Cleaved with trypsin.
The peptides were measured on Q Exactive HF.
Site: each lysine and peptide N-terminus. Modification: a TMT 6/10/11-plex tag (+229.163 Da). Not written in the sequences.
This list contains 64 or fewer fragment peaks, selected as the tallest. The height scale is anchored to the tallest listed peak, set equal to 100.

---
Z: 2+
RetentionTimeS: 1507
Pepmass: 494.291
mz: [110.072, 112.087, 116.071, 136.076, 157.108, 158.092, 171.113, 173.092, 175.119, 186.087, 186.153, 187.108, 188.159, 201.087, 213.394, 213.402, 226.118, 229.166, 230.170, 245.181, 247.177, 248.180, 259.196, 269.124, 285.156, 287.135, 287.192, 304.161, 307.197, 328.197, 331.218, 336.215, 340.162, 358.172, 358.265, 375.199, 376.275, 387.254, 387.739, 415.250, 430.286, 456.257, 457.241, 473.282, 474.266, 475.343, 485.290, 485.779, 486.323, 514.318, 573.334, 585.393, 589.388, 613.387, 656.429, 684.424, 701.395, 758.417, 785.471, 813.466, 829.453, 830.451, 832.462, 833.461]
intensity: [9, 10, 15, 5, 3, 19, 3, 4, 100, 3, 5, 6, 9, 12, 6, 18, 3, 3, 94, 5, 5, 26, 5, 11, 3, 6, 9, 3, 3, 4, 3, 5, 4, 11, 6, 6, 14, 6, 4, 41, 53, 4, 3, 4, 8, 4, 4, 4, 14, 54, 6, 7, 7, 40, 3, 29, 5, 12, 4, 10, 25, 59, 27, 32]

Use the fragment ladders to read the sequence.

The precursor, m/z 494.291 with charge state 2+, has neutral mass 986.567 Da.

Here is the y series, read from the C-terminus and starting from water plus a proton (19.018):
y1 175.119: +156.101 = R
y2 304.161: +129.042 = E
y3 375.199: +71.038 = A
y4 474.266: +99.067 = V
y5 573.334: +99.068 = V
y6 701.395: +128.061 = Q
Subtracting the last y ion from MH+: 286.18 = G with the terminal +229.16

b series read N-terminus first; origin at a proton (1.007):
b1 287.192: +286.185 = G with the terminal +229.16
b2 415.250: +128.058 = Q
b3 514.318: +99.068 = V
b4 613.387: +99.069 = V
b5 684.424: +71.037 = A
b6 813.466: +129.042 = E
The whole peptide (MH+ - H2O) lies 156.10 above the last b ion, matching R

The matched sequence, GQVVAER, has a theoretical mass of 986.571 Da.

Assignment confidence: almost certain, 99%
Matched peaks:
* 112.087 = imm. R-NH3
* 157.108 = y1-H2O
* 158.092 = y1-NH3
* 171.113 = int VA
* 173.092 = int AE-CO
* 175.119 = y1
* 201.087 = int AE
* 230.170 = intact tag
* 259.196 = a1
* 287.135 = y2-NH3
* 287.192 = b1
* 304.161 = y2
* 358.172 = y3-NH3
* 375.199 = y3
* 387.254 = a2
* 415.250 = b2
* 456.257 = y4-H2O
* 457.241 = y4-NH3
* 474.266 = y4
* 485.290 = p-H2O++
* 485.779 = p-NH3++
* 486.323 = a3
* 514.318 = b3
* 573.334 = y5
* 585.393 = a4
* 613.387 = b4
* 656.429 = a5
* 684.424 = b5
* 701.395 = y6
* 785.471 = a6
* 813.466 = b6